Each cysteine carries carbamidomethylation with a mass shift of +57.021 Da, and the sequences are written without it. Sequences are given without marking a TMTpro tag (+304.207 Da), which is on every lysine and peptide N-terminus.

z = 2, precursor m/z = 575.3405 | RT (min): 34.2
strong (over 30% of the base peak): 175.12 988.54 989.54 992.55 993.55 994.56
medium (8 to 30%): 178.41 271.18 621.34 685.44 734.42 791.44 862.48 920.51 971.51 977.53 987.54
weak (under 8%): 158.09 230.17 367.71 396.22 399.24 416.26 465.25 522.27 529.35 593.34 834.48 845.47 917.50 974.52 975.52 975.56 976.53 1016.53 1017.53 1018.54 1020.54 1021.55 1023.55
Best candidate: CGVLGALR
Confidence: almost certain
Close rivals: none close
Modified residues: only the fixed ones; Chemical formula: C43[13C]7H89N13[15N]2O13S; Mass error: +0.3 ppm; Cleavages seen: 7 of 7; Protein: Protein THEM6 (THEM6, Q8WUY1); Position in protein: 85-92; Neutral mass: 1148.666 Da; Order not fixed by the main ion series: none
Fragment annotation: 158.09 [y1-17], 175.12 [y1], 271.18 [y2-17], 399.24 [y4-17], 416.26 [y4], 465.25 [b1], 522.27 [b2], 529.35 [y5], 593.34 [a3], 621.34 [b3], 685.44 [y7], 734.42 [b4], 791.44 [b5], 834.48 [a6], 862.48 [b6], 975.56 [b7]

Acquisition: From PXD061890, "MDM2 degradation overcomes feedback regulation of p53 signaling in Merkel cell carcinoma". Derived from Homo sapiens. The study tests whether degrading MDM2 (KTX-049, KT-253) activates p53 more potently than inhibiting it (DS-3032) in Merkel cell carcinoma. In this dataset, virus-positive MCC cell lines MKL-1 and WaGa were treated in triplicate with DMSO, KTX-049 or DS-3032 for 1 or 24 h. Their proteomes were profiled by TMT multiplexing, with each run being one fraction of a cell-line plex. Proteolysis was carried out with trypsin. MS/MS on Orbitrap Fusion Lumos, fragmentation by HCD.